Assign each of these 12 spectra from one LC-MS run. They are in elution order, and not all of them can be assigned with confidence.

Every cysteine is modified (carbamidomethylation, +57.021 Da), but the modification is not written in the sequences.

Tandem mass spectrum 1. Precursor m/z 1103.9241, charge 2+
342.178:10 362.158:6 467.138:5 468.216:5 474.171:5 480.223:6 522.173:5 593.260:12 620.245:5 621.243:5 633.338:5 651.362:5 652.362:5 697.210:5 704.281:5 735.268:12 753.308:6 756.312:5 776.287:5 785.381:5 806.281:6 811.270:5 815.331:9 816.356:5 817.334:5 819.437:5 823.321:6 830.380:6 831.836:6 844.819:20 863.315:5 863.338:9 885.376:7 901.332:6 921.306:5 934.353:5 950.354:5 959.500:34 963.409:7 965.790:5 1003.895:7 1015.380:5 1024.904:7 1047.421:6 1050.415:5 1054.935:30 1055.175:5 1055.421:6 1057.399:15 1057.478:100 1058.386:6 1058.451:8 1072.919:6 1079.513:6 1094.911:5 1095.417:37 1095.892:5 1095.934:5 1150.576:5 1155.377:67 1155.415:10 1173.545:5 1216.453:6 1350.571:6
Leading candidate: NSSTETDQQPHS(+79.97)PDSSSSVH (confidence 0.50) / none of these (confidence 0.50)
Fragment assignments: 342.178 -> y3; 815.331 -> y8; 1216.453 -> y11; 844.819 -> y15^2+; 620.245 -> b6; 735.268 -> b7; 863.338 -> b8; 1054.935 -> parent-98^2+; 1094.911 -> parent-18^2+; 1095.417 -> parent-17^2+

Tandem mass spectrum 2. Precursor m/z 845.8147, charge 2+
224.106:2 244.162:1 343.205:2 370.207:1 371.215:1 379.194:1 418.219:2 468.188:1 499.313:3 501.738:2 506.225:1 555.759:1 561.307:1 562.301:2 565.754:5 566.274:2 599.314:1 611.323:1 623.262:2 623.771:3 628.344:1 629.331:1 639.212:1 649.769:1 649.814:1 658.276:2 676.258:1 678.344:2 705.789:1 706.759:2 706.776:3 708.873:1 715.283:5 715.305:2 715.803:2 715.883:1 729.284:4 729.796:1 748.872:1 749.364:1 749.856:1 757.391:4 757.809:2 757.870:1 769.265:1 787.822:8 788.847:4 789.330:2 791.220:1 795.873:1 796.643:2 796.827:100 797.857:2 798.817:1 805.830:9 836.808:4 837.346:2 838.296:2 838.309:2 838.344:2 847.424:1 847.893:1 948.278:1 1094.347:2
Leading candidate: no peptide assigned

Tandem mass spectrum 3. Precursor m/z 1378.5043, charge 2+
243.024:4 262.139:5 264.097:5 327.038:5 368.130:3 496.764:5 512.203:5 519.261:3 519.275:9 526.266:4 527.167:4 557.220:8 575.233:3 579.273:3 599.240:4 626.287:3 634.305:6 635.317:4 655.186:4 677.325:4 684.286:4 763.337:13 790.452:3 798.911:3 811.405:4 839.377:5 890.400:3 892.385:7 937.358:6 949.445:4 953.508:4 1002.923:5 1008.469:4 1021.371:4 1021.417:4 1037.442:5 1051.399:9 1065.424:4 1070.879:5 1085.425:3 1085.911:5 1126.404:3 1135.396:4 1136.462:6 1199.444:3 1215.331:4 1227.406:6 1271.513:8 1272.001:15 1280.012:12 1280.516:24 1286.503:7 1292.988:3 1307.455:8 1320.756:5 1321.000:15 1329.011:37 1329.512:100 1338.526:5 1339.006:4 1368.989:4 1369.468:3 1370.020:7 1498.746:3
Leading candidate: NGSLDS(+79.97)PGKQDT(+79.97)EEDEEEDEKDK at M+2 (confidence 0.50) / N(+0.98)GS(+79.97)LDS(+79.97)PGKQDTEEDEEEDEKDK at M+1 (confidence 0.20) / NGS(+79.97)LDS(+79.97)PGKQDTEEDEEEDEKDK at M+2 (confidence 0.10) / NGS(+79.97)LDSPGKQDT(+79.97)EEDEEEDEKDK at M+2 (confidence 0.05)
Fragment assignments, taking the likeliest candidate: 262.139 -> y2; 519.275 -> y4; 634.305 -> y5; 763.337 -> y6; 892.385 -> y7; 1021.417 -> y8; 1136.462 -> y9; 1085.425 -> y18-98^2+; 1271.513 -> y22-98^2+; 1368.989 -> parent-17^2+

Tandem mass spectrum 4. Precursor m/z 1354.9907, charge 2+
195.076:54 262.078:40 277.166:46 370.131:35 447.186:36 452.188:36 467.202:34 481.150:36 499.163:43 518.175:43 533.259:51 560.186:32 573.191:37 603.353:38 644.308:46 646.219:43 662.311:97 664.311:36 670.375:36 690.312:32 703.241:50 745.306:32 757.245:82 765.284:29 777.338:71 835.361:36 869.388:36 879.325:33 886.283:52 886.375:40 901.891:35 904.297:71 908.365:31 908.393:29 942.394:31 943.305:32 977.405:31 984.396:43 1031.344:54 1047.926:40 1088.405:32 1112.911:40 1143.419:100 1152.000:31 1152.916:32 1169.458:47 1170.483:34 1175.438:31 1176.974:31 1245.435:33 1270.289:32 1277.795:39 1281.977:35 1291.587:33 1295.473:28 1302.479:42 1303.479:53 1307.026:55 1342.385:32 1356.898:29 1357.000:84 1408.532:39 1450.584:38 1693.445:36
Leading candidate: EEEEEEEGSIMN(+0.98)GS(+79.97)TAEDEEQTR (confidence 0.90)
Fragment assignments: 533.259 -> y4; 662.311 -> y5; 777.338 -> y6; 977.405 -> y8; 1302.479 -> y11; 646.219 -> b5; 904.297 -> b7; 644.308 -> y5-18; 1450.584 -> y13-98; 1047.926 -> y19-98^2+; 1088.405 -> y19-17^2+; 1152.916 -> y20-17^2+; 1176.974 -> y21-98^2+; 1281.977 -> y22-17^2+; 370.131 -> b3-18; 499.163 -> b4-18; 757.245 -> b6-18; 886.283 -> b7-18; 943.305 -> b8-18; 1143.419 -> b10-18; 447.186 -> internal SIMN(+0.98); 1303.479 -> y11 13C

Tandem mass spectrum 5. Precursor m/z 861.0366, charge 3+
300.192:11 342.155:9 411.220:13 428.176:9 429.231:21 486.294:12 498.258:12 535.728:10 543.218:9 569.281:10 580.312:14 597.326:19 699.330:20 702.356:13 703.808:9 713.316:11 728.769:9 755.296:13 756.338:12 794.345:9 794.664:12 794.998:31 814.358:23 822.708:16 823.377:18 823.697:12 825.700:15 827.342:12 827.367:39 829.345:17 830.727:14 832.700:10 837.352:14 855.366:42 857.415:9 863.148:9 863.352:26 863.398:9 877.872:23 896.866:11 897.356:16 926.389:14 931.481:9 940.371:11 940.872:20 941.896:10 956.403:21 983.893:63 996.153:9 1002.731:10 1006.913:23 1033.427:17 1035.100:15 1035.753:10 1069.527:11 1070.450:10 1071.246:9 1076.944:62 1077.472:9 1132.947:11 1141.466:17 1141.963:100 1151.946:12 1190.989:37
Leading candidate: SLVESVSSS(+79.97)PNKESNEEEQVWH (confidence 0.75) / SLVESVSSSPNKES(+79.97)NEEEQVWH (confidence 0.20)
The peaks do not settle the modification site.
Fragment assignments, taking the likeliest candidate: 342.155 -> y2; 569.281 -> y4; 827.367 -> y6; 1070.450 -> y8; 535.728 -> y8^2+; 896.866 -> y14^2+; 940.371 -> y15^2+; 983.893 -> y16^2+; 1033.427 -> y17^2+; 1076.944 -> y18^2+; 1141.466 -> y19^2+; 1190.989 -> y20^2+; 300.192 -> b3; 429.231 -> b4; 702.356 -> b7; 956.403 -> b9; 756.338 -> b14^2+; 877.872 -> b16^2+; 1006.913 -> b18^2+; 1132.947 -> y19-17^2+; 411.220 -> b4-18; 498.258 -> b5-18; 597.326 -> b6-18; 1069.527 -> b11-98; 703.808 -> b13-18^2+; 855.366 -> parent-17^3+; 940.872 -> y15^2+ 13C

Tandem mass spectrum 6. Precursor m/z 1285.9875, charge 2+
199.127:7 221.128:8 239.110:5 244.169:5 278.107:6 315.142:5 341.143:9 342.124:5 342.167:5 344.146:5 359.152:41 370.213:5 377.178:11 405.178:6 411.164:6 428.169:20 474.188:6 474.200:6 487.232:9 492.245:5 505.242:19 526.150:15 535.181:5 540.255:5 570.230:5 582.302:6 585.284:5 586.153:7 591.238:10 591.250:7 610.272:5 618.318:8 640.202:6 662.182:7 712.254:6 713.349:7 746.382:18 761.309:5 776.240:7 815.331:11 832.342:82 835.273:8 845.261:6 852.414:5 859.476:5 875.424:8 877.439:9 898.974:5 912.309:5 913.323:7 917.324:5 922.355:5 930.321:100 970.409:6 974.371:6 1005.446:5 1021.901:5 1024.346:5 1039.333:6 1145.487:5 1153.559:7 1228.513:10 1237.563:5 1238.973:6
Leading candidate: TFQQIQEEEDDDYPGSYS(+79.97)PQD (confidence 0.99)
Fragment assignments: 359.152 -> y3; 526.150 -> y4; 776.240 -> y6; 930.321 -> y8; 377.178 -> b3; 505.242 -> b4; 618.318 -> b5; 746.382 -> b6; 875.424 -> b7; 341.143 -> y3-18; 342.124 -> y3-17; 428.169 -> y4-98; 591.238 -> y5-98; 832.342 -> y8-98; 912.309 -> y8-18; 487.232 -> b4-18; 221.128 -> a2

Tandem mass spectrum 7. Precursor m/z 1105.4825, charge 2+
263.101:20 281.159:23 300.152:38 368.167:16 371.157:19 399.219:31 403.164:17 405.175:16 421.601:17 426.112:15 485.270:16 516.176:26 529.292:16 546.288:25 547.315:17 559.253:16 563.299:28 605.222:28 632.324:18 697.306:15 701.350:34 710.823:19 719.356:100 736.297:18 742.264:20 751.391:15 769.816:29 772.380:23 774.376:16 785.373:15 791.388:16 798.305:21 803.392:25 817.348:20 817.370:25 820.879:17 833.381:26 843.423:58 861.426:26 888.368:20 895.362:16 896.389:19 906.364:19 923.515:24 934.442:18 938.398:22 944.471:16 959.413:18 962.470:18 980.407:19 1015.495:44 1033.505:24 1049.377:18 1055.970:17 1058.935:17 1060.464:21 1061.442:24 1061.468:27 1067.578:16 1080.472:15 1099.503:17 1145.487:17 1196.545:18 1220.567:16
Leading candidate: VALDFEQEM(+15.99)ATAASS(+79.97)SSLEK (confidence 0.65) / VALDFEQEM(+15.99)ATAASSSS(+79.97)LEK (confidence 0.10) / VALDFEQEM(+15.99)ATAASSS(+79.97)SLEK (confidence 0.05) / none of these (confidence 0.20)
The peaks do not settle the modification site.
Fragment assignments, taking the likeliest candidate: 563.299 -> y5; 817.348 -> y7; 888.368 -> y8; 959.413 -> y9; 1060.464 -> y10; 906.364 -> y16^2+; 399.219 -> b4; 546.288 -> b5; 803.392 -> b7; 632.324 -> y6-98; 719.356 -> y7-98; 861.426 -> y9-98; 962.470 -> y10-98; 1033.505 -> y11-98; 785.373 -> b7-18; 1061.468 -> b9-18; 300.152 -> internal ALD; 405.175 -> internal FEQ

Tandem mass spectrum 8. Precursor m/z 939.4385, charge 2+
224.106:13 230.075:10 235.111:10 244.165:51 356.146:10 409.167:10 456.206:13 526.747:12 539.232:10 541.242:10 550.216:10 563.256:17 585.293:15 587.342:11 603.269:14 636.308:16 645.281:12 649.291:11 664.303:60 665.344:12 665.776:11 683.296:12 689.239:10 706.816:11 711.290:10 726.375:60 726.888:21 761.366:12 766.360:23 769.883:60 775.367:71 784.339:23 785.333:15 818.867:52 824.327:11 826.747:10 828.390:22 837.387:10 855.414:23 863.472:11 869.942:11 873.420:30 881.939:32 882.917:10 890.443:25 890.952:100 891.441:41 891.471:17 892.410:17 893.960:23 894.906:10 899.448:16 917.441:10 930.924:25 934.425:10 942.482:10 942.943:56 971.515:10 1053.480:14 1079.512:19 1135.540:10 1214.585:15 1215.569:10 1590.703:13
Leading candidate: DNVPHTPSS(+79.97)YIETLPK (confidence 0.45) / DNVPHTPS(+79.97)SYIETLPK (confidence 0.45) / DNVPHTPSSYIET(+79.97)LPK (confidence 0.05)
The peaks do not settle the modification site.
Fragment assignments, taking the likeliest candidate: 244.165 -> y2; 587.342 -> y5; 863.472 -> y7; 1214.585 -> y10; 775.367 -> y13^2+; 881.939 -> y15^2+; 230.075 -> b2; 563.256 -> b5; 664.303 -> b6; 761.366 -> b7; 726.375 -> y13-98^2+; 766.360 -> y13-18^2+; 873.420 -> y15-17^2+; 409.167 -> b4-17; 636.308 -> a6; 890.443 -> parent-98^2+; 930.924 -> parent-17^2+

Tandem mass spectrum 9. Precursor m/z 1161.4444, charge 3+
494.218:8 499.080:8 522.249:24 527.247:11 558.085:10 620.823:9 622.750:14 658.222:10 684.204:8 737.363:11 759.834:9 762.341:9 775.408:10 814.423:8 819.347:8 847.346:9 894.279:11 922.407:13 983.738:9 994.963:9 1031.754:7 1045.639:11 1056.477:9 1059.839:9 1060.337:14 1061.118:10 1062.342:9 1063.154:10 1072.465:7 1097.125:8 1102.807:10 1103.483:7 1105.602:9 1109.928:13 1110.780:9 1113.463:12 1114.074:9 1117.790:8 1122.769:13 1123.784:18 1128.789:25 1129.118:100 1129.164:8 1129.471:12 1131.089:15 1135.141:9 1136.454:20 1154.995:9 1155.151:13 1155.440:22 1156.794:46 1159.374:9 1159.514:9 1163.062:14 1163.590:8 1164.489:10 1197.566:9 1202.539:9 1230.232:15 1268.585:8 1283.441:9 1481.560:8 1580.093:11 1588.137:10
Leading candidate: CDDS(+79.97)PRT(+79.97)PSNT(+79.97)PSAEADWSPGLELHPDYK (confidence 0.15) / CDDS(+79.97)PRT(+79.97)PSNTPSAEADWS(+79.97)PGLELHPDYK (confidence 0.10) / CDDS(+79.97)PRT(+79.97)PS(+79.97)NTPSAEADWSPGLELHPDYK (confidence 0.05) / CDDS(+79.97)PRT(+79.97)PSNTPS(+79.97)AEADWSPGLELHPDYK (confidence 0.05) / none of these (confidence 0.65)
The peaks do not settle the modification site.
Fragment assignments, taking the likeliest candidate: 522.249 -> y4; 558.085 -> b4; 894.279 -> b7-98; 1128.789 -> parent-98^3+; 1155.440 -> parent-18^3+

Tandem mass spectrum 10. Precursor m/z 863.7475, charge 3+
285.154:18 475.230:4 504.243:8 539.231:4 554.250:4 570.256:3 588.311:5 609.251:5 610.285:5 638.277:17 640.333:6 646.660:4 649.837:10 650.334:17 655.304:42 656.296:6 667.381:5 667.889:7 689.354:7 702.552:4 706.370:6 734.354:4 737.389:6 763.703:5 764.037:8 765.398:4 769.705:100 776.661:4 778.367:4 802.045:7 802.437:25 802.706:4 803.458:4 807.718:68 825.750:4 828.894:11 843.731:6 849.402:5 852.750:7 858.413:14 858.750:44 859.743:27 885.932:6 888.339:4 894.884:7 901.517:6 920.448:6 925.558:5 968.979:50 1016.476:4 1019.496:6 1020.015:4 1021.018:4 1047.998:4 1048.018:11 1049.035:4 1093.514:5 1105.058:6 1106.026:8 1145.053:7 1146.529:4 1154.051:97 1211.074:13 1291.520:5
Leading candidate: S(+79.97)SSSLEKSYELPDGQVITIGNER (confidence 0.25) / SSSSLEKSY(+79.97)ELPDGQVITIGNER (confidence 0.10) / SSSS(+79.97)LEKSYELPDGQVITIGNER (confidence 0.10) / SSSSLEKS(+79.97)YELPDGQVITIGNER (confidence 0.05) / none of these (confidence 0.50)
The peaks do not settle the modification site.
Fragment assignments, taking the likeliest candidate: 475.230 -> y4; 588.311 -> y5; 689.354 -> y6; 802.437 -> y7; 901.517 -> y8; 649.837 -> y12^2+; 706.370 -> y13^2+; 1291.520 -> b11

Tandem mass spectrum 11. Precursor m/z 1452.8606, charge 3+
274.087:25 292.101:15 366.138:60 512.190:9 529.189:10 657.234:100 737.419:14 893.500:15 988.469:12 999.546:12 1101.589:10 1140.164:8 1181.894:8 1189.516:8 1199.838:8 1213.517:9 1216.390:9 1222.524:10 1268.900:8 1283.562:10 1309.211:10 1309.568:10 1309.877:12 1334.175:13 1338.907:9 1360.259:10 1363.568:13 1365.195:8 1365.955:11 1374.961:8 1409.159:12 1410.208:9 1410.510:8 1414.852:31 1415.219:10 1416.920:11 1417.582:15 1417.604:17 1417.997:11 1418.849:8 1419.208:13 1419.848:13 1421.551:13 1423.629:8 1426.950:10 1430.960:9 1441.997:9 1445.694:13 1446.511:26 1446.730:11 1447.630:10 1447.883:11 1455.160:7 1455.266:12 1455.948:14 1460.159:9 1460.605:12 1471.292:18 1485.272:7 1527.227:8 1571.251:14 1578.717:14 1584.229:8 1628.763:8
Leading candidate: QNPEQS(+79.97)ADEDAEKNEEDS(+79.97)EGS(+79.97)SDEDEDEDGVSAATFLK (confidence 0.20) / QNPEQS(+79.97)ADEDAEKNEEDS(+79.97)EGSS(+79.97)DEDEDEDGVSAATFLK (confidence 0.20) / QNPEQS(+79.97)ADEDAEKNEEDSEGS(+79.97)S(+79.97)DEDEDEDGVSAATFLK (confidence 0.10) / none of these (confidence 0.50)
The peaks do not settle the modification site.
Fragment assignments, taking the likeliest candidate: 737.419 -> y7; 893.500 -> y9; 1417.997 -> y25^2+; 1181.894 -> b20^2+

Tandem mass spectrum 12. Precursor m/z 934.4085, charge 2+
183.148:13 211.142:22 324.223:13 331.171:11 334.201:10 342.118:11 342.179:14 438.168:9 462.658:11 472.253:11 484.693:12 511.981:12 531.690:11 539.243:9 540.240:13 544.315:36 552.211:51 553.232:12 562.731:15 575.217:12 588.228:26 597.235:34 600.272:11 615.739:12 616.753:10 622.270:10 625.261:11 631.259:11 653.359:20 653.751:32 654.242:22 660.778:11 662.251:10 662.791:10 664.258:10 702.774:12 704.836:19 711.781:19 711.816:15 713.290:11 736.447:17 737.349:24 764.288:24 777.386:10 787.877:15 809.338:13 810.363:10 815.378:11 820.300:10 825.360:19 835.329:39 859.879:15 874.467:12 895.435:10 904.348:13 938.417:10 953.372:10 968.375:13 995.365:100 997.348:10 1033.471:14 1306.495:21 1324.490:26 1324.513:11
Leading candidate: LRS(+79.97)DPDACPTMPLLAM (confidence 0.70) / none of these (confidence 0.30)
Fragment assignments: 544.315 -> y5; 1033.471 -> y9; 552.211 -> b4; 764.288 -> b6; 835.329 -> b7; 995.365 -> b8; 597.235 -> b10^2+; 1324.513 -> b11; 859.879 -> b15^2+; 631.259 -> b5-18; 737.349 -> b7-98; 588.228 -> b10-18^2+; 1306.495 -> b11-18; 653.751 -> b11-18^2+; 654.242 -> b11-17^2+; 702.774 -> b12-17^2+; 815.378 -> b14-18^2+; 183.148 -> internal PL-28; 211.142 -> internal PL; 324.223 -> internal PLL

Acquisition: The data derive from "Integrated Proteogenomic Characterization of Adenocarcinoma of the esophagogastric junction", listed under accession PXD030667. organism=Homo sapiens. Proteolytic enzyme: trypsin. The measurements were made on autoflex.